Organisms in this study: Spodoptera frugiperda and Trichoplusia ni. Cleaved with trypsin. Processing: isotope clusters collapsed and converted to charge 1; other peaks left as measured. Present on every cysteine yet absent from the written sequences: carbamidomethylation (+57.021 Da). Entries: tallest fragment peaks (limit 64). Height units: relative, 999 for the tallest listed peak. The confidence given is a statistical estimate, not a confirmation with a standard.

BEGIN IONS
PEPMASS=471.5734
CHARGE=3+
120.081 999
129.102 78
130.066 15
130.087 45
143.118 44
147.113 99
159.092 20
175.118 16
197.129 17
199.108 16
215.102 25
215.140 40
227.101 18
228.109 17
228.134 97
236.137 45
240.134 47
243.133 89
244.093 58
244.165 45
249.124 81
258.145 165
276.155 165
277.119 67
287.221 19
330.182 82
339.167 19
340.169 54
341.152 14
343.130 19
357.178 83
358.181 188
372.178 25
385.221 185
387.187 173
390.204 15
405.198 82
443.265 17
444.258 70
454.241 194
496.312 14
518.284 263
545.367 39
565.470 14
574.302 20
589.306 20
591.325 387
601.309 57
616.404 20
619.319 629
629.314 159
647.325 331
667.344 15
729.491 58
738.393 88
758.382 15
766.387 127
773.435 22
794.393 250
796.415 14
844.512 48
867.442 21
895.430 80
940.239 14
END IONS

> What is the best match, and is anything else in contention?
RLDSFFELEEK [99%]

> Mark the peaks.
147.11	y1
276.16	y2
405.20	y3
518.28	y4
647.33	y5
794.39	y6
385.22	b3
619.32	b5
766.39	b6
895.43	b7
129.10	y1-H2O
130.09	y1-NH3
258.15	y2-H2O
130.07	y2-NH3++
387.19	y3-H2O
629.31	y5-H2O
454.24	b4-H2O
601.31	b5-H2O
591.33	a5
738.39	a6
215.14	int. EL-CO
243.13	int. EL
249.12	int. FE-CO
277.12	int. FE
372.18	int. ELE
390.20	int. FEL
120.08	imm. F